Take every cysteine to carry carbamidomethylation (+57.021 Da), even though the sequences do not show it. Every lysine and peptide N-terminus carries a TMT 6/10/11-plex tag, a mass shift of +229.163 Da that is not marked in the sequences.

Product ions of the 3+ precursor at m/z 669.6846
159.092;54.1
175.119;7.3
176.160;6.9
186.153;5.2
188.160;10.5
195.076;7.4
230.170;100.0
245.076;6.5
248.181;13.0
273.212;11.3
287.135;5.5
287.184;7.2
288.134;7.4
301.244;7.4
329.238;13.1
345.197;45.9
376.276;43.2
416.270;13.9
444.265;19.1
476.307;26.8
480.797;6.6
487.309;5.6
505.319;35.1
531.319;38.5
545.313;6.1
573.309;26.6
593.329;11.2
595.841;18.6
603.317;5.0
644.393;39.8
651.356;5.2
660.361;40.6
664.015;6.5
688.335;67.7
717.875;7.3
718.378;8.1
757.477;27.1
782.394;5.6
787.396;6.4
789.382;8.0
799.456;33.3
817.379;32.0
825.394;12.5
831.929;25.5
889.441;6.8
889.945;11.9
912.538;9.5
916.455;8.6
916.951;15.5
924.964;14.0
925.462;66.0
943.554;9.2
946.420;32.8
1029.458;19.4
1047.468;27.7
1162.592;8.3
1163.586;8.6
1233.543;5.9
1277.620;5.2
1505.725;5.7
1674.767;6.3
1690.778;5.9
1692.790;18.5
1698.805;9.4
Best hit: DVEDEETWIREK [99%]
Elemental formula: C82[13C]8H141N19[15N]2O30
Mass error: -2.1 ppm
Intensity explained: 67%
Backbone bonds with an ion: 10 of 11
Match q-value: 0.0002
Protein's organism: Homo sapiens
Residues whose order the peaks leave open: I9-R10
Fragment assignments:
159.092;54.1 Imm-W
175.119;7.3 ?
176.160;6.9 ?
186.153;5.2 ?
188.160;10.5 ?
195.076;7.4 ?
230.170;100.0 cleaved tag
245.076;6.5 internal ED
248.181;13.0 ?
273.212;11.3 ?
287.135;5.5 ?
287.184;7.2 ?
288.134;7.4 internal TW
301.244;7.4 ?
329.238;13.1 ?
345.197;45.9 b1
376.276;43.2 y1
416.270;13.9 a2
444.265;19.1 b2
476.307;26.8 ?
480.797;6.6 y5^2+
487.309;5.6 y2-H2O
505.319;35.1 y2
531.319;38.5 y6^2+
545.313;6.1 a3
573.309;26.6 b3
593.329;11.2 ?
595.841;18.6 y7^2+
603.317;5.0 ?
644.393;39.8 y3-NH3
651.356;5.2 y8-H2O^2+
660.361;40.6 y8^2+
664.015;6.5 prec-NH3^3+
688.335;67.7 b4
717.875;7.3 y9^2+
718.378;8.1 y9^2+ isotope
757.477;27.1 y4-NH3
782.394;5.6 y10^2+
787.396;6.4 ?
789.382;8.0 a5
799.456;33.3 ?
817.379;32.0 b5
825.394;12.5 ?
831.929;25.5 y11^2+
889.441;6.8 ?
889.945;11.9 ?
912.538;9.5 ?
916.455;8.6 ?
916.951;15.5 ?
924.964;14.0 ?
925.462;66.0 ?
943.554;9.2 y5-NH3
946.420;32.8 b6
1029.458;19.4 b7-H2O
1047.468;27.7 b7
1162.592;8.3 ?
1163.586;8.6 ?
1233.543;5.9 b8
1277.620;5.2 ?
1505.725;5.7 ?
1674.767;6.3 ?
1690.778;5.9 ?
1692.790;18.5 ?
1698.805;9.4 ?

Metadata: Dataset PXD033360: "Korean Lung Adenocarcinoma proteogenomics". Sample organism: Homo sapiens. The sample: material: lung tissue; clinical group: never-smoker lung adenocarcinoma without EGFR or ALK alteration; extract: tryptic peptides, high-pH reversed-phase fraction, global proteome; fraction: 9. The digestion used trypsin. Mass spectrometer: Q Exactive. Fragmentation method: HCD.